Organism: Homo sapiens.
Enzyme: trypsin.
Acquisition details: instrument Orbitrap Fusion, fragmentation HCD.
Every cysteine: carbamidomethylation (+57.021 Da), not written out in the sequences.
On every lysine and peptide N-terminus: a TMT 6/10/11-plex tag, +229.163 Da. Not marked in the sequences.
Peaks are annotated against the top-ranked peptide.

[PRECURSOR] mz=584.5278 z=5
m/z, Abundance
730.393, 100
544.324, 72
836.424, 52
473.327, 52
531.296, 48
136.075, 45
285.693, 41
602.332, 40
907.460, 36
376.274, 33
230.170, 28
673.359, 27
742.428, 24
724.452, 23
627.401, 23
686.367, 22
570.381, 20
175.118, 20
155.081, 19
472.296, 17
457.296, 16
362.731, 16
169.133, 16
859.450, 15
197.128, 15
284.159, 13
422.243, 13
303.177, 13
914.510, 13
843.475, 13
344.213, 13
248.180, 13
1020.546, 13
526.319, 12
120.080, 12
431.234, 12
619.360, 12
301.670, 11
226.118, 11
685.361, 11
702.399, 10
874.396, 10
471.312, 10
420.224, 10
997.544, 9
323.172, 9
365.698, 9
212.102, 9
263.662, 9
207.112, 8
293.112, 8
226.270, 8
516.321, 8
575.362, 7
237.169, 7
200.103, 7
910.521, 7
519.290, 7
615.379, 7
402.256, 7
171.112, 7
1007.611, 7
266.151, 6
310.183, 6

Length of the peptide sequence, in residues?
Length: 25 residues.

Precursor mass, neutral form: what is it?
(m/z − 1.00728) × 5 = 2917.603 Da.

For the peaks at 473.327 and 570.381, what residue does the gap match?
They sit 97.054 apart, and that matches proline (P) (residue mass 97.053).

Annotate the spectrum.
376.274  y1
473.327  y2
237.169  y2(2+)
570.381  y3
285.693  y3(2+)
627.401  y4
724.452  y5
362.731  y5(2+)
1007.611  y8
344.213  b1
457.296  b2
544.324  b3
742.428  b5
910.521  b7
997.544  b8
526.319  b3-H2O
266.151  internal PVS-H2O
284.159  internal PVS
323.172  internal PPQ
420.224  internal PPPQ
519.290  internal PPPQV
230.170  intact tag

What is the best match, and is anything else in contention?
1) NLSPTPASPNQGPPPQVPVSPGPPK [almost certain]

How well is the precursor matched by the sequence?
The mass error is -1.4 ppm, as the calculated m/z is 584.5286.